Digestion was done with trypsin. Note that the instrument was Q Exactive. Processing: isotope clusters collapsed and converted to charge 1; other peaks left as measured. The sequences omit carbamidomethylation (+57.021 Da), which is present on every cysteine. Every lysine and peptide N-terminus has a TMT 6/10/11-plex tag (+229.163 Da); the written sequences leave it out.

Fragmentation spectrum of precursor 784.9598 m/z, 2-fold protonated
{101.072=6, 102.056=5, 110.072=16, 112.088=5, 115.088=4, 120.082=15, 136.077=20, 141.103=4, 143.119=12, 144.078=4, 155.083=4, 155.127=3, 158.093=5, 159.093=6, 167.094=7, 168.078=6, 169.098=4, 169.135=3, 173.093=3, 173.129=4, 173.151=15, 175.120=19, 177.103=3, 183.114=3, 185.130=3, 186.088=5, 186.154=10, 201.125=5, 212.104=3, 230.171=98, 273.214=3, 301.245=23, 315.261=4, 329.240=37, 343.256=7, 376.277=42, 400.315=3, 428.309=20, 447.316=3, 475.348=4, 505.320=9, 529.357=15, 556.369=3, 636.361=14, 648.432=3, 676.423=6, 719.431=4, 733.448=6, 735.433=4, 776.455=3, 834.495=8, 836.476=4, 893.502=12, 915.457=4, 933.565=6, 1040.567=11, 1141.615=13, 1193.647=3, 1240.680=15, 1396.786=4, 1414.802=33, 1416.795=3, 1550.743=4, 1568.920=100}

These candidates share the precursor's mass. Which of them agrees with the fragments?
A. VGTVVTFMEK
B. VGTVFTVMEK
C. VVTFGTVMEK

C
Counting the matched b and y ions gives 7 for A, 11 for B and 17 for C.

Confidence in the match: 0.99
Explained peaks: imm E at 102.056 | imm F at 120.082 | cleaved tag at 230.171 | a1 at 301.245 | b1 at 329.240 | y1 at 376.277 | a2 at 400.315 | b2 at 428.309 | y2 at 505.320 | b3 at 529.357 | y3 at 636.361 | a4 at 648.432 | b4 at 676.423 | b5 at 733.448 | y4 at 735.433 | parent-NH3(2+) at 776.455 | b6 at 834.495 | y5 at 836.476 | y6 at 893.502 | b7 at 933.565 | y7 at 1040.567 | y8 at 1141.615 | b9 at 1193.647 | y9 at 1240.680 | parent at 1568.920